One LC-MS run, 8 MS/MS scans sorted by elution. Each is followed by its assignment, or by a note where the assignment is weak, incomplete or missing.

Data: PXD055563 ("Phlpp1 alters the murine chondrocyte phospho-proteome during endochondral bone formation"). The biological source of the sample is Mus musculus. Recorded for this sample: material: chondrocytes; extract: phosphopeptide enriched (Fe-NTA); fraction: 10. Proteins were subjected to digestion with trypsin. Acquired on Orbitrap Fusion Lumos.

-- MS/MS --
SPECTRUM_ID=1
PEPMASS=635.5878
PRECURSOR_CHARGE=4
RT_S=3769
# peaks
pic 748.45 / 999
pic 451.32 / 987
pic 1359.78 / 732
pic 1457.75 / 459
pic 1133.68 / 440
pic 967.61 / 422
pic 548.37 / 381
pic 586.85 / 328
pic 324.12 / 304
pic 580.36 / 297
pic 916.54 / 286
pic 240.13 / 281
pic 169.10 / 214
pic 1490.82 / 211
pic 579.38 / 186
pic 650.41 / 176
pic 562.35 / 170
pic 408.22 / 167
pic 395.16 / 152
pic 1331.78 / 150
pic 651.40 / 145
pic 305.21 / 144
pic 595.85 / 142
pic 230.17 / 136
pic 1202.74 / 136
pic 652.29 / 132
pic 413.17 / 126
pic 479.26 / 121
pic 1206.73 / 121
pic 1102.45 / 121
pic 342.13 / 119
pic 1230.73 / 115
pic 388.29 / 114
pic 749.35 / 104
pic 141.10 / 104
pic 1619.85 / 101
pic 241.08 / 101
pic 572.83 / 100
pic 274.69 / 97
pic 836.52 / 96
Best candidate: (+304.21)-K(+304.21)ETPS(+79.97)PEMETAAQK(+304.21) [high, 98%]
Share of listed intensity explained: 43%
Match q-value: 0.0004
Source protein: Unconventional myosin-IXb (Myo9b, Q9QY06)
Observed mass: 2538.322 Da
Stretches of unproven order: K1-T3, P4-E7, M8-A11
Assignments:
intact tag: 305.21
y1: 451.32
y2-NH3: 562.35
y2: 579.38
y3: 650.41
b3: 967.61
b5-H3PO4: 1133.68
b6-H3PO4: 1230.73
b7-H3PO4: 1359.78
b7: 1457.75
b8-H3PO4: 1490.82
b9-H3PO4: 1619.85

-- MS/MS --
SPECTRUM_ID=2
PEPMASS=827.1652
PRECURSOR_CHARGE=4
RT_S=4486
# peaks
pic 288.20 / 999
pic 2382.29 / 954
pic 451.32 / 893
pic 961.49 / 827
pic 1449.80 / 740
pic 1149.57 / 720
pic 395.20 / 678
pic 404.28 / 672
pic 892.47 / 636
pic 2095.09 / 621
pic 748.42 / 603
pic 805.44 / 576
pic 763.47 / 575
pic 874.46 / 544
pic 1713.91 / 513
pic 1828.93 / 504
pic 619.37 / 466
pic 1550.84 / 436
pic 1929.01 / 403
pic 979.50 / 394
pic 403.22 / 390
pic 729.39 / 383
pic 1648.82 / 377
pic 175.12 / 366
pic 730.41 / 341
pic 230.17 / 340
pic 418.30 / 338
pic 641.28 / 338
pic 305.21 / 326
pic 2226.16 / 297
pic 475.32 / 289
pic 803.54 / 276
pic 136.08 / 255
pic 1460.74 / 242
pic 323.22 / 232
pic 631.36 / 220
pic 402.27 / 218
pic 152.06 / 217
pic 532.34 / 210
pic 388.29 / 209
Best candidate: (+304.21)-VAGSEGSSSTLVDYTSTSSTGGS(+79.97)PVRK(+304.21) [low, 50%]; or (+304.21)-VAGSEGSSSTLVDYTSTSS(+79.97)TGGSPVRK(+304.21) [very low, 20%]; or (+304.21)-VAGSEGSSSTLVDYTSTS(+79.97)STGGSPVRK(+304.21) [very low, 20%]; or (+304.21)-VAGSEGSSSTLVDYTSTSST(+79.97)GGSPVRK(+304.21) [very low, 5%]
Too few site-determining ions to place the modification firmly.
Source protein: E3 ubiquitin-protein ligase RBBP6 (Rbbp6, P97868)
Observed mass: 3304.632 Da
Assignments (first sequence):
imm Y: 136.08
intact tag: 305.21
y4++: 402.27
b1: 404.28
y1: 451.32
b2: 475.32
b3: 532.34
b4: 619.37
y10-H3PO4++: 631.36
b5-H2O: 730.41
b5: 748.42
y4: 803.54
b6: 805.44
b7-H2O: 874.46
b7: 892.47
b8-H2O: 961.49
b8: 979.50
b10-H2O: 1149.57
y12-H3PO4: 1449.80
y11: 1460.74
y13-H3PO4: 1550.84
y13: 1648.82
y14-H3PO4: 1713.91
y15-H3PO4: 1828.93

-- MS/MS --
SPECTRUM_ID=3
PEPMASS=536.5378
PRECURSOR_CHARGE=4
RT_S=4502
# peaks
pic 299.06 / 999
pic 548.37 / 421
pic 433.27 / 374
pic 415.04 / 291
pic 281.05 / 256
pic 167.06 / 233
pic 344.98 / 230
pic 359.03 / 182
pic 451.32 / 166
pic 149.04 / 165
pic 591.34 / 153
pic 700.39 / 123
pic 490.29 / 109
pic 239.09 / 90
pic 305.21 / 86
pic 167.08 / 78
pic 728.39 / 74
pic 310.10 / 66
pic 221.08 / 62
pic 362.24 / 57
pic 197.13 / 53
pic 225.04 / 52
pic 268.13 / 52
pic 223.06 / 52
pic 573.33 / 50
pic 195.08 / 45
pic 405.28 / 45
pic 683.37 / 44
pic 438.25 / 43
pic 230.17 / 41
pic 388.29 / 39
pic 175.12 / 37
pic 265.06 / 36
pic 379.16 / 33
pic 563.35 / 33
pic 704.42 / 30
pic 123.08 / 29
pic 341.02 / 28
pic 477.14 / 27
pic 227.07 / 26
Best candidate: (+304.21)-GQTLQSSIPS(+79.97)PDPK(+304.21) [low, 55%]; or (+304.21)-GQTLQSS(+79.97)IPSPDPK(+304.21) [very low, 15%]; or (+304.21)-GQTLQS(+79.97)SIPSPDPK(+304.21) [very low, 15%]
Too few site-determining ions to place the modification firmly.
Source protein: Glutamine and serine-rich protein 1 (Qser1, A0A338P6K9)
Observed mass: 2142.122 Da
Assignments (first sequence):
intact tag: 305.21
b1: 362.24
y1: 451.32
internal PS(+79.97)PD: 477.14
b2: 490.29
y2: 548.37
a3: 563.35
b3-H2O: 573.33
b3: 591.34
b4: 704.42

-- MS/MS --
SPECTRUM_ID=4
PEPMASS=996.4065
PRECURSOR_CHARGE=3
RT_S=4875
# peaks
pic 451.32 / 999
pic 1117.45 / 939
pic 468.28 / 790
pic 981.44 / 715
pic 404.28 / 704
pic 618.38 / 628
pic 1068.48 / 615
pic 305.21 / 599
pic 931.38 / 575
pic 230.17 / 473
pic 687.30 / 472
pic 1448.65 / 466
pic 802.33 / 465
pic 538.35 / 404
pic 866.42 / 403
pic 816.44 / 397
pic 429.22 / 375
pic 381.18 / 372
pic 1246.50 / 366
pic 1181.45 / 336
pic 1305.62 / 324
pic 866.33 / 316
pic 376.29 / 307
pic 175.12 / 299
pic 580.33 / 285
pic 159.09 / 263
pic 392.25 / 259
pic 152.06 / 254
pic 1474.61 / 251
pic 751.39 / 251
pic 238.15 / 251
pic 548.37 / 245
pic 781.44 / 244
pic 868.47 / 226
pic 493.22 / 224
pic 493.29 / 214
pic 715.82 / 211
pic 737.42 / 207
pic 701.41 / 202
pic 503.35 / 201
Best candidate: (+304.21)-STSGNDDSTS(+79.97)LDLEWEDEEGM(+15.99)NR [medium, 75%]; or (+304.21)-STSGNDDST(+79.97)SLDLEWEDEEGM(+15.99)NR [very low, 20%]
Too few site-determining ions to place the modification firmly.
Source protein: AP1AR (Ap1ar, E9PYF7)
Observed mass: 2986.198 Da
Assignments (first sequence):
imm W: 159.09
y1: 175.12
intact tag: 305.21
b1: 392.25
y4-CH4SO: 429.22
y4: 493.22
b2: 493.29
b3: 580.33
y6-CH4SO: 687.30
b5: 751.39
y7-CH4SO: 802.33
y7: 866.33
b6: 866.42
y8-CH4SO: 931.38
b7: 981.44
b8: 1068.48
y9-CH4SO: 1117.45
y9: 1181.45
y10-CH4SO: 1246.50
y12-CH4SO: 1474.61

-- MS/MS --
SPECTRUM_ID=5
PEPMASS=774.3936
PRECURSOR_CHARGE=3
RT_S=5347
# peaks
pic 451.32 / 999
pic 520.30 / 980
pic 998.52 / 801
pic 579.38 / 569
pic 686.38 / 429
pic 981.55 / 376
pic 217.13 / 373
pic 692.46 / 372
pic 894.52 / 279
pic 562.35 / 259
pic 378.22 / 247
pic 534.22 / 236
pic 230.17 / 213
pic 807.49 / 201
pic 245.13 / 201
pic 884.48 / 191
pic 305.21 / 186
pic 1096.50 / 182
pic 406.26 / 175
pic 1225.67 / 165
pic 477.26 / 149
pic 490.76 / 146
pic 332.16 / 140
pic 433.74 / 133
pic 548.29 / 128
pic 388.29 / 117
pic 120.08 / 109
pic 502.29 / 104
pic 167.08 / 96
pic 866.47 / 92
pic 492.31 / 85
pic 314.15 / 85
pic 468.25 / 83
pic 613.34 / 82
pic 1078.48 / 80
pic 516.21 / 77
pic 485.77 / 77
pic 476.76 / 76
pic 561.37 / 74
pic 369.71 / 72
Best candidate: (+304.21)-TNPS(+79.97)PTNPFSSDLQK(+304.21) [high, 98%]
Share of listed intensity explained: 82%
Source protein: Protein numb homolog (Numb, Q9QZS3)
Observed mass: 2320.159 Da
Stretches of unproven order: P3-N7, P8-F9
Assignments:
imm F: 120.08
internal PF-CO: 217.13
internal PF: 245.13
intact tag: 305.21
internal PFS-H2O: 314.15
internal PFS: 332.16
b1: 406.26
y1: 451.32
a2: 492.31
b2-H2O: 502.29
b2: 520.30
internal PFSSD: 534.22
y2-H2O: 561.37
y2-NH3: 562.35
y2: 579.38
y8++: 613.34
b4-H3PO4: 686.38
y3: 692.46
y4: 807.49
b6-H3PO4: 884.48
y5: 894.52
y6: 981.55
b7-H3PO4: 998.52
b7-H2O: 1078.48
b7: 1096.50
y8: 1225.67

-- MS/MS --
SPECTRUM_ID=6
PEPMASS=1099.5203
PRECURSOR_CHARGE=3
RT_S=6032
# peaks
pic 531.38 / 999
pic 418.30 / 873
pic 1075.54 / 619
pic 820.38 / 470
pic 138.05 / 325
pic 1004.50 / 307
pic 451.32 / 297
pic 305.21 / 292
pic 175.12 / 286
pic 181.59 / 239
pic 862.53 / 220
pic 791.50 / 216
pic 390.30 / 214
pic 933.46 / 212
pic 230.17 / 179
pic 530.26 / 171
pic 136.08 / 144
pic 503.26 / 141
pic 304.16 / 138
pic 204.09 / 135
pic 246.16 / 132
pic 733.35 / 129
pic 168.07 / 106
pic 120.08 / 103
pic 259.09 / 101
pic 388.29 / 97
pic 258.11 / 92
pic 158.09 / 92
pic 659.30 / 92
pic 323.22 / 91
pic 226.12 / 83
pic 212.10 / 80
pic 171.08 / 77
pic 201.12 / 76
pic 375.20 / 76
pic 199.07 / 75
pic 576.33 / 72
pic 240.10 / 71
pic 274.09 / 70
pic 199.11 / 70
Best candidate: (+304.21)-ILPYAS(+79.97)TSSEGSNSTDNIAALSTEQEAR [very low, 35%]; or (+304.21)-ILPYAST(+79.97)SSEGSNSTDNIAALSTEQEAR [very low, 10%]; or (+304.21)-ILPYASTS(+79.97)SEGSNSTDNIAALSTEQEAR [very low, 10%]; or (+304.21)-ILPYASTSSEGS(+79.97)NSTDNIAALSTEQEAR [very low, 10%]; or another sequence or form [very low, 35%]
Too few site-determining ions to place the modification firmly.
Observed mass: 3295.539 Da
Assignments (first sequence):
imm Y: 136.08
y1-NH3: 158.09
y1: 175.12
internal LS: 201.12
internal EQ-H2O: 240.10
y2: 246.16
internal EQ: 258.11
intact tag: 305.21
y3: 375.20
a1: 390.30
b1: 418.30
y4: 503.26
b2: 531.38
y6: 733.35
b4: 791.50
y7: 820.38
b5: 862.53
y8: 933.46
y9: 1004.50
y10: 1075.54

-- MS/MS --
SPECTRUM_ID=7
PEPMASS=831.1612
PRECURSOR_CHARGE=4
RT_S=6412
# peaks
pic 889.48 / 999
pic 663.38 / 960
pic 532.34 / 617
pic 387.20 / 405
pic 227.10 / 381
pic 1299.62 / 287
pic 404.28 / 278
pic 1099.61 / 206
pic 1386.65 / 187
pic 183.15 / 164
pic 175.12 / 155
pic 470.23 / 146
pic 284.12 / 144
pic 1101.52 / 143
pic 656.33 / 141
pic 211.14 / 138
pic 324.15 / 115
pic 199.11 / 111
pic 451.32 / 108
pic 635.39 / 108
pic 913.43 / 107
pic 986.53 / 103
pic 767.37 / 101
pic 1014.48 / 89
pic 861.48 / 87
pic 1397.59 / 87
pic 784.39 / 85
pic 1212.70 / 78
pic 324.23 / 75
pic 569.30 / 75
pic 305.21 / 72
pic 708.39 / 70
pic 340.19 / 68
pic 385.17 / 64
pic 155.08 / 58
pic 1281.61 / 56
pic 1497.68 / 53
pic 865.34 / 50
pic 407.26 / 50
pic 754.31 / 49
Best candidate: (+304.21)-VQMPEPLLTGPEIQSPTSTEQSVT(+79.97)PDR [high, 99%]
Share of listed intensity explained: 95%
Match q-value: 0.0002
Source protein: Mediator of DNA damage checkpoint protein 1 (Mdc1, Q5PSV9)
Observed mass: 3320.616 Da
Stretches of unproven order: T9-S15, P16-Q21, S22-T24, P25-D26
Assignments:
internal GP: 155.08
y1: 175.12
internal PL-CO: 183.15
internal PT: 199.11
internal PL: 211.14
internal PE: 227.10
internal GPE: 284.12
intact tag: 305.21
internal PEP: 324.15
internal PLL: 324.23
internal EPL: 340.19
internal TGPE: 385.17
y3: 387.20
b1: 404.28
y4-H3PO4: 470.23
b2: 532.34
y5-H3PO4: 569.30
a3: 635.39
y6-H3PO4: 656.33
b3: 663.38
y6: 754.31
y7-H3PO4: 784.39
a5: 861.48
y7-NH3: 865.34
b5: 889.48
y8-H3PO4: 913.43
b6: 986.53
y9-H3PO4: 1014.48
b7: 1099.61
y10-H3PO4: 1101.52
b8: 1212.70
y23++: 1281.61
y12-H3PO4: 1299.62
y13-H3PO4: 1386.65
y12: 1397.59

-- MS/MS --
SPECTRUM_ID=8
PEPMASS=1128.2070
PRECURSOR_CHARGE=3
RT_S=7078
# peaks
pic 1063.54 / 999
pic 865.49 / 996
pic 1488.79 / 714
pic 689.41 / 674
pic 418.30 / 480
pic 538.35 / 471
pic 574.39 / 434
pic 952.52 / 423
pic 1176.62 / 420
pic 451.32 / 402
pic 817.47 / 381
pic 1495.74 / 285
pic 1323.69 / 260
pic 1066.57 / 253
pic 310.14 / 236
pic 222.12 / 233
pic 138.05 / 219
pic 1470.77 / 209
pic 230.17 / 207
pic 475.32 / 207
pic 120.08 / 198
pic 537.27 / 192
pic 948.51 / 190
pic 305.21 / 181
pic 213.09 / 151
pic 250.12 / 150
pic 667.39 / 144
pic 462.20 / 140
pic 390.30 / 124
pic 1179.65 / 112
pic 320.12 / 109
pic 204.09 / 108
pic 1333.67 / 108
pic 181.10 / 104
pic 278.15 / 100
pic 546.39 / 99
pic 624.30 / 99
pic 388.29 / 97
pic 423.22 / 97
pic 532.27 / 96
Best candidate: (+304.21)-LGVDQMDLFGDMST(+79.97)PPDLNSPTESK(+304.21) [low, 60%]; or (+304.21)-LGVDQMDLFGDMS(+79.97)TPPDLNSPTESK(+304.21) [low, 40%]
Too few site-determining ions to place the modification firmly.
Source protein: Disabled homolog 2 (Dab2, P98078)
Observed mass: 3381.599 Da
Assignments (first sequence):
imm F: 120.08
internal PD: 213.09
intact tag: 305.21
internal PPD: 310.14
internal FGD: 320.12
a1: 390.30
b1: 418.30
internal PPDL: 423.22
y1: 451.32
b2: 475.32
internal PPDLN: 537.27
y2: 538.35
a3: 546.39
b3: 574.39
internal PPDLNS: 624.30
y3: 667.39
b4: 689.41
b5: 817.47
y5: 865.49
b6: 948.51
y6: 952.52
b7: 1063.54
y7: 1066.57
b8: 1176.62
y8: 1179.65
b9: 1323.69
y11-H2O: 1470.77
y11: 1488.79
b11: 1495.74